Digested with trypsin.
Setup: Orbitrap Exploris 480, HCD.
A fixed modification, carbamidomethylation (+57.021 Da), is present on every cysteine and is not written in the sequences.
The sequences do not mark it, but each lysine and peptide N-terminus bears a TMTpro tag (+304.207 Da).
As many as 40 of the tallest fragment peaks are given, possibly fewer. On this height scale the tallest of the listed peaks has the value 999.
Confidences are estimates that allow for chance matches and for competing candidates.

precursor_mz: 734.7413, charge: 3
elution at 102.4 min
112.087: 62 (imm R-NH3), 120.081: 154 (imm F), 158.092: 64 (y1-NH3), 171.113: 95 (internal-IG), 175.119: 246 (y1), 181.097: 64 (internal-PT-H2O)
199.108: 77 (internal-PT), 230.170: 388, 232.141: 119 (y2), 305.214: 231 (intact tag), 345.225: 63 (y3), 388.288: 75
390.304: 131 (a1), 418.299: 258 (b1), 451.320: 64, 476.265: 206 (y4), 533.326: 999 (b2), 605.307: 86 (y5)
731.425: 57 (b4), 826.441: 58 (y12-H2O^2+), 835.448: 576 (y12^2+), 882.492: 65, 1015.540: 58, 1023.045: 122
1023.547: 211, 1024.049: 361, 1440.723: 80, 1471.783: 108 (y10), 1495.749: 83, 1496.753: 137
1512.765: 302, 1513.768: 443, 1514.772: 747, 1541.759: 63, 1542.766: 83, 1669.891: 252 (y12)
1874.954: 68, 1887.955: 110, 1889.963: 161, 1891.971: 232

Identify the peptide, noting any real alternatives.
LDPTGTFEKEMIGR 99%